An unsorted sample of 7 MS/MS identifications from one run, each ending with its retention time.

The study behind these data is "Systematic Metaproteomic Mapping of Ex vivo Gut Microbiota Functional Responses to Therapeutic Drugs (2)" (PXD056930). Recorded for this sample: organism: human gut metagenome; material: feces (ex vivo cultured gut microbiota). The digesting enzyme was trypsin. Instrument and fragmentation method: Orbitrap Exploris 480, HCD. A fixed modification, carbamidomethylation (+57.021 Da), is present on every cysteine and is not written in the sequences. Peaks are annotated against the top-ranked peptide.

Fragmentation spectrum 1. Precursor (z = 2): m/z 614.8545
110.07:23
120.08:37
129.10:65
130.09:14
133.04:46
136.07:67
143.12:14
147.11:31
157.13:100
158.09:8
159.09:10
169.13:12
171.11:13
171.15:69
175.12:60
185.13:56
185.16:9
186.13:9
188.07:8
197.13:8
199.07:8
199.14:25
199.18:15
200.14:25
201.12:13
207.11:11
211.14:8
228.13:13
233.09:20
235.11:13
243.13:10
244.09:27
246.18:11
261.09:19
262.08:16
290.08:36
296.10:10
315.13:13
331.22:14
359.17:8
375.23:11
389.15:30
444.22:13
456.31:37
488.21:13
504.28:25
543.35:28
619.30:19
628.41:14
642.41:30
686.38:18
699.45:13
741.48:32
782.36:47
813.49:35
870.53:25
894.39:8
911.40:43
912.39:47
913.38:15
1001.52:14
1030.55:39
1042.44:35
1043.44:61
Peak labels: {"a2": 171.15, "y1-H2O": 129.10, "immonium C(cam)": 133.04, "y9": 1030.55, "y4": 456.31, "y7": 741.48, "y1": 147.11, "internal-VCE": 389.15, "y6": 642.41, "y5": 543.35, "b2": 199.14, "y1-NH3": 130.09, "b4": 488.21, "y2": 246.18, "b3": 359.17}
Ranked matches:
1. VVCEVVSPLVK: confident
Likely co-fragmented peptide: ALMEYDESLR [z=2] - y1 175.12, b2 185.13, y3 375.23, y4 504.28, y5 619.30, y6 782.36, y7 911.40, y8 1042.44
Elution time: 29.3 minutes

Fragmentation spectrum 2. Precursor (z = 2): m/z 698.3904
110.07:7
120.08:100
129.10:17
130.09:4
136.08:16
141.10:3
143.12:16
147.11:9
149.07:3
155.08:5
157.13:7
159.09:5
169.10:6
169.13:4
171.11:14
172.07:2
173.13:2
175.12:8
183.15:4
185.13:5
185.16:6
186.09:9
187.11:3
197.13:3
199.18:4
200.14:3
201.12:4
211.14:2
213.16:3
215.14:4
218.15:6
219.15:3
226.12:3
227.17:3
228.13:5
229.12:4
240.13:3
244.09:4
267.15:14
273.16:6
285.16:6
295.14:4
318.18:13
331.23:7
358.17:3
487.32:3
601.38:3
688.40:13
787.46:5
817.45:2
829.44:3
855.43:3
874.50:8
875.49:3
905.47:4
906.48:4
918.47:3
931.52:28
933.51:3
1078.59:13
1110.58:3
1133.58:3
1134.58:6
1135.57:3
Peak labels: {"immonium F": 120.08, "y10": 931.52, "y1-H2O": 129.10, "a2": 143.12, "internal-FF-CO": 267.15, "b2": 171.11, "y7": 688.40, "y11": 1078.59, "b3": 318.18, "y1": 147.11, "y9": 874.50, "y3": 331.23, "internal-LA-CO": 157.13, "internal-VL-CO": 185.16, "internal-SV-H2O": 169.10, "y2": 218.15, "y8": 787.46, "internal-LA": 185.13, "internal-FF": 295.14, "y2-NH3": 201.12, "y1-NH3": 130.09, "y5": 487.32, "y2-H2O": 200.14, "internal-VSNG": 358.17, "internal-VL": 213.16, "internal-SV": 187.11, "internal-NG": 172.07}
Ranked matches:
1. GLFFGSVSNGVLAK: probable
Elution time: 44.3 minutes

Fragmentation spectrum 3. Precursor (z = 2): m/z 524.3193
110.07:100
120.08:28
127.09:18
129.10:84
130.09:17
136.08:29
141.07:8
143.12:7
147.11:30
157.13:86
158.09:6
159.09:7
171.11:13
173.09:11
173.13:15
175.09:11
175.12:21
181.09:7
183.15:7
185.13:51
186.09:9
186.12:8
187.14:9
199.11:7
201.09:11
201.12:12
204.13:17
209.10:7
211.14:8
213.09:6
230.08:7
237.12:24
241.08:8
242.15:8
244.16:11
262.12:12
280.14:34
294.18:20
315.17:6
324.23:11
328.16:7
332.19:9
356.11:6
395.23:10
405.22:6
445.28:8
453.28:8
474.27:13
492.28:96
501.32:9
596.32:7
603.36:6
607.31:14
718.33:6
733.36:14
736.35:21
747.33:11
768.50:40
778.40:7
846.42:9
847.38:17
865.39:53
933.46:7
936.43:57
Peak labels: {"immonium H": 110.07, "y1-H2O": 129.10, "y7": 768.50, "b3": 280.14, "y1": 147.11, "y1-NH3": 130.09, "y2": 204.13, "internal-PLL": 324.23, "y3": 332.19, "y4": 445.28, "y8^2": 453.28, "y2-H2O": 186.12, "y3-NH3": 315.17, "b6": 603.36}
Ranked matches:
1. AAHPLLLQGK: confident
Likely co-fragmented peptide: LAEEDPTFK [z=2] - b2 185.13, y2 294.18, y3 395.23, y4 492.28, y5 607.31, y6 736.35, y7 865.39, y8 936.43
Elution time: 19.6 minutes

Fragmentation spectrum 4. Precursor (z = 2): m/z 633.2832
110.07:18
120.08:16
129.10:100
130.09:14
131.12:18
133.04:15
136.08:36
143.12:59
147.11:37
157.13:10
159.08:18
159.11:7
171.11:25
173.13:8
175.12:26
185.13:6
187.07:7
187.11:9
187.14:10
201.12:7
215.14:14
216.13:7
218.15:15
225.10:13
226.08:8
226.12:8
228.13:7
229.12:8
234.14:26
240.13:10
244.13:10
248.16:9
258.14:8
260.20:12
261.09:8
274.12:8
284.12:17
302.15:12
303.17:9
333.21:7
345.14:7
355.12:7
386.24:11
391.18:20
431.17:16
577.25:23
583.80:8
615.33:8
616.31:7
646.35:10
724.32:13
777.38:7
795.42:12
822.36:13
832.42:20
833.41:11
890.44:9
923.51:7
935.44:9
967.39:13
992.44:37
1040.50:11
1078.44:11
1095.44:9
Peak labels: {"a2": 143.12, "b2": 171.11, "y5": 577.25, "y3": 391.18, "immonium F": 120.08, "y6": 724.32, "y8": 967.39, "y9-NH3": 1078.44, "y9": 1095.44}
Ranked matches:
1. AVQNEFGEKDE: confident
Elution time: 16.8 minutes

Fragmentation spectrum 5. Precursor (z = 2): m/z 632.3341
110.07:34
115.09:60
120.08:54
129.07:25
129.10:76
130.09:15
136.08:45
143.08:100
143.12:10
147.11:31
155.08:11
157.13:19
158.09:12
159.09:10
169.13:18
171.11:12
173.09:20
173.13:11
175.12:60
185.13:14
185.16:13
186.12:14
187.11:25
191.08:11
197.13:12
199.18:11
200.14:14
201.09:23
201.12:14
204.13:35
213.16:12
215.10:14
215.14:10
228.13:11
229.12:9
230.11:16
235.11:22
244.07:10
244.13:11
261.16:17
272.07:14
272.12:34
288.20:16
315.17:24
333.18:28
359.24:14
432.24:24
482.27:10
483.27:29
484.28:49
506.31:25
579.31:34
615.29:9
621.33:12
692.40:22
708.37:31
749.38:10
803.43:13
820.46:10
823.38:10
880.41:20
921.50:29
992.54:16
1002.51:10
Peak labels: {"b2": 143.08, "y1-H2O": 129.10, "a2": 115.09, "immonium F": 120.08, "y2": 204.13, "b3": 272.12, "y5": 579.31, "y1": 147.11, "y8": 921.50, "y3": 333.18, "y2-NH3": 187.11, "y3-H2O": 315.17, "y4": 432.24, "y6": 692.40, "y9": 992.54, "y1-NH3": 130.09, "y2-H2O": 186.12, "y7-NH3": 803.43, "a3": 244.13, "y7": 820.46}
Ranked matches:
1. AAEATQLFVEGK: confident
Elution time: 28.4 minutes

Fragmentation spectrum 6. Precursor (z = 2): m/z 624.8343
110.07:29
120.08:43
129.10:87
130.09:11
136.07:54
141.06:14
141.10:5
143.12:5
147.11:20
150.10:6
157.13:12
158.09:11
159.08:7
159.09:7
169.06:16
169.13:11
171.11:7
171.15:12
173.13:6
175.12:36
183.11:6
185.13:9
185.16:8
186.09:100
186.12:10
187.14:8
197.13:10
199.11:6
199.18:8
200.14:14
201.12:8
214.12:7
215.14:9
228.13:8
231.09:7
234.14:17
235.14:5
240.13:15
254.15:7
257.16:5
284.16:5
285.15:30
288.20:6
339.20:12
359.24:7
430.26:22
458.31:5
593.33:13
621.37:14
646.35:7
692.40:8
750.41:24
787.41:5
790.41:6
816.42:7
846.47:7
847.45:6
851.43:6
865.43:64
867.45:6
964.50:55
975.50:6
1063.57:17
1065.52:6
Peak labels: {"b2": 186.09, "y7": 865.43, "y8": 964.50, "immonium Y": 136.07, "y1": 175.12, "b3": 285.15, "y6": 750.41, "y9": 1063.57, "b2-NH3": 169.06, "y5": 621.37, "internal-AI-CO": 157.13, "a2": 158.09, "internal-NV-CO": 186.12, "internal-AI": 185.13, "y3": 359.24, "internal-VA": 171.11, "internal-NV": 214.12, "y2": 288.20, "internal-VA-CO": 143.12, "a3": 257.16, "y4": 458.31}
Ranked matches:
1. ANVVDEYVAIR: confident
Elution time: 33.8 minutes

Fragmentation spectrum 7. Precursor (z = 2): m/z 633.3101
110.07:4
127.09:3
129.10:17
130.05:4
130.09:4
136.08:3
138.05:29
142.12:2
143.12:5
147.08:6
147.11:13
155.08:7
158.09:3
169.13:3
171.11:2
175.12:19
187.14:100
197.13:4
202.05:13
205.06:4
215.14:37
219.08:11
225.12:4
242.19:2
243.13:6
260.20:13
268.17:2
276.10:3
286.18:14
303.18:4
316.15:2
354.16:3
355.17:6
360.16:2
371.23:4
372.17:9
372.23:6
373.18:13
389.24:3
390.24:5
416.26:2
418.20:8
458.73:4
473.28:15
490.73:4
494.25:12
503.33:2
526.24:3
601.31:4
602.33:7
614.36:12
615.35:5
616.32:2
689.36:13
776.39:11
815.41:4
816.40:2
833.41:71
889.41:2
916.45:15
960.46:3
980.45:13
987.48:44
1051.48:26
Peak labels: {"a2": 187.14, "y8": 833.41, "y10-CH4SO": 987.48, "b2": 215.14, "y10": 1051.48, "y1": 175.12, "y9-CH4SO": 916.45, "y4": 473.28, "b3": 286.18, "y9": 980.45, "y6": 689.36, "y10-CH4SO^2": 494.25, "y7": 776.39, "internal-AM(+15.99)": 219.08, "y5": 602.33, "internal-GL-CO": 143.12, "parent-CH4SO^2": 601.31, "y9^2": 490.73, "b2-H2O": 197.13, "y8-H2O": 815.41, "y2": 303.18, "internal-M(+15.99)G": 205.06, "y9-CH4SO^2": 458.73, "internal-AM(+15.99)G": 276.10, "y10^2": 526.24, "y1-NH3": 158.09, "internal-GL": 171.11, "y8-NH3": 816.40, "b3-H2O": 268.17, "y3": 416.26}
Ranked matches:
1. TIAM(+15.99)GSSEGLQR: confident
Elution time: 14.3 minutes